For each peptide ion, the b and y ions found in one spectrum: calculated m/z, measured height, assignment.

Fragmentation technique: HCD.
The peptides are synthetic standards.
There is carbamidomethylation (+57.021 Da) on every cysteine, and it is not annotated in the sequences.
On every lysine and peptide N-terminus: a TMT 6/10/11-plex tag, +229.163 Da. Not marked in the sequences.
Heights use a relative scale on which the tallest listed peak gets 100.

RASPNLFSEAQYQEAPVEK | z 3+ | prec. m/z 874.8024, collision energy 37
351.223 [10%] "y4^2", 376.276 [65%] "y1", 378.222 [9%] "b5^2", 386.271 [4%] "b1", 434.764 [14%] "b6^2", 505.318 [41%] "y2"
508.298 [13%] "b7^2", 544.340 [5%] "b3", 551.814 [14%] "b8^2", 604.387 [18%] "y3", 616.335 [43%] "b9^2", 651.854 [33%] "b10^2"
660.854 [14%] "y9^2", 701.440 [100%] "y4", 715.883 [40%] "b11^2", 755.436 [8%] "b5", 772.477 [33%] "y5", 797.415 [11%] "b12^2"
861.444 [13%] "b13^2", 868.520 [10%] "b6", 901.519 [17%] "y6", 925.965 [10%] "b14^2", 961.484 [4%] "b15^2", 1015.589 [8%] "b7"
1029.578 [8%] "y7", 1102.621 [5%] "b8", 1192.641 [6%] "y8", 1231.663 [14%] "b9", 1302.700 [11%] "b10", 1320.700 [3%] "y9"
1391.737 [2%] "y10", 1430.759 [8%] "b11", 1520.779 [4%] "y11", 1593.822 [11%] "b12"

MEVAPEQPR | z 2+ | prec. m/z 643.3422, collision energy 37
175.119 [17%] "y1", 272.172 [25%] "y2", 361.211 [25%] "b1", 400.230 [34%] "y3", 490.253 [57%] "b2", 529.273 [2%] "y4"
589.322 [50%] "b3", 626.326 [29%] "y5", 660.359 [100%] "b4", 697.363 [26%] "y6", 757.412 [3%] "b5", 796.431 [34%] "y7"
886.454 [42%] "b6", 925.474 [33%] "y8", 1014.513 [23%] "b7"

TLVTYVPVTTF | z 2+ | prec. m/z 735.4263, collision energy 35
166.086 [14%] "y1", 267.134 [17%] "y2", 331.218 [7%] "b1", 368.182 [7%] "y3", 444.302 [12%] "b2", 543.370 [28%] "b3"
564.303 [10%] "y5", 644.418 [50%] "b4", 807.481 [88%] "b5", 906.550 [100%] "b6", 1003.603 [2%] "b7", 1102.671 [7%] "b8"

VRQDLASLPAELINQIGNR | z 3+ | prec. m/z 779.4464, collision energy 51
175.119 [20%] "y1", 243.174 [8%] "b2^2", 289.162 [2%] "y2", 307.203 [5%] "b3^2", 329.239 [16%] "b1", 346.183 [11%] "y3"
364.716 [100%] "b4^2", 421.258 [13%] "b5^2", 456.777 [11%] "b6^2", 459.267 [8%] "y4", 485.340 [11%] "b2", 500.293 [12%] "b7^2"
556.835 [4%] "b8^2", 587.326 [4%] "y5", 605.361 [2%] "b9^2", 613.398 [3%] "b3", 640.880 [2%] "b10^2", 669.380 [1%] "y12^2"
701.369 [10%] "y6", 705.401 [1%] "b11^2", 728.425 [30%] "b4", 814.453 [8%] "y7", 841.509 [7%] "b5", 912.546 [5%] "b6"
927.537 [5%] "y8", 999.578 [6%] "b7", 1056.580 [2%] "y9", 1112.662 [2%] "b8", 1127.617 [2%] "y10", 1224.670 [3%] "y11"

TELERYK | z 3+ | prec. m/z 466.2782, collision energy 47
331.218 [28%] "b1", 348.224 [7%] "y3^2", 376.276 [60%] "y1", 412.745 [3%] "y4^2", 429.748 [9%] "b5^2", 460.260 [100%] "b2"
469.287 [6%] "y5^2", 539.339 [44%] "y2", 573.345 [30%] "b3", 702.387 [16%] "b4"

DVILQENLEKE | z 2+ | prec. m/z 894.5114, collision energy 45
345.197 [100%] "b1", 444.266 [47%] "b2", 505.318 [8%] "y2", 557.350 [24%] "b3", 634.361 [3%] "y3", 670.434 [8%] "b4"
747.445 [1%] "y4", 798.492 [3%] "b5", 861.488 [1%] "y5", 927.535 [2%] "b6", 1041.578 [1%] "b7"

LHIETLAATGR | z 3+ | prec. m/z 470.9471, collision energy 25
175.119 [5%] "y1", 240.660 [15%] "b2^2", 297.202 [20%] "b3^2", 333.188 [13%] "y3", 343.254 [7%] "b1", 361.724 [75%] "b4^2"
404.225 [45%] "y4", 412.247 [86%] "b5^2", 466.264 [5%] "y9^2", 468.789 [21%] "b6^2", 475.262 [100%] "y5", 480.313 [86%] "b2"
504.308 [18%] "b7^2", 588.346 [31%] "y6", 593.397 [12%] "b3", 689.394 [60%] "y7", 722.440 [8%] "b4", 818.437 [29%] "y8"
823.488 [5%] "b5"

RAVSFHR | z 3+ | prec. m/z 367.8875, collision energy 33
156.593 [5%] "y2^2", 175.119 [100%] "y1", 193.639 [21%] "b1^2", 229.158 [5%] "b2^2", 230.127 [6%] "y3^2", 273.643 [8%] "y4^2"
278.692 [2%] "b3^2", 312.178 [27%] "y2", 322.208 [14%] "b4^2", 386.271 [2%] "b1", 395.742 [24%] "b5^2", 459.246 [21%] "y3"
464.272 [28%] "b6^2", 546.278 [45%] "y4", 643.409 [8%] "b4", 645.347 [6%] "y5", 716.384 [10%] "y6", 790.477 [19%] "b5"

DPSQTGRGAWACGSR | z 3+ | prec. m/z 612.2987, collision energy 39
175.119 [23%] "y1", 262.151 [2%] "y2", 319.172 [7%] "y3", 345.197 [81%] "b1", 368.663 [2%] "y6^2", 442.250 [3%] "b2"
479.203 [8%] "y4", 486.259 [8%] "b7^2", 510.743 [1%] "y9^2", 514.770 [2%] "b8^2", 529.282 [10%] "b3", 539.254 [3%] "y10^2"
550.240 [13%] "y5", 589.778 [2%] "y11^2", 643.328 [11%] "b10^2", 653.807 [1%] "y12^2", 657.341 [9%] "b4", 678.847 [10%] "b11^2"
697.323 [2%] "y13^2", 736.320 [10%] "y6", 745.849 [100%] "y14^2", 758.388 [2%] "b5", 758.862 [5%] "b12^2", 787.373 [4%] "b13^2"
807.357 [3%] "y7", 815.410 [3%] "b6", 830.889 [4%] "b14^2", 864.378 [13%] "y8"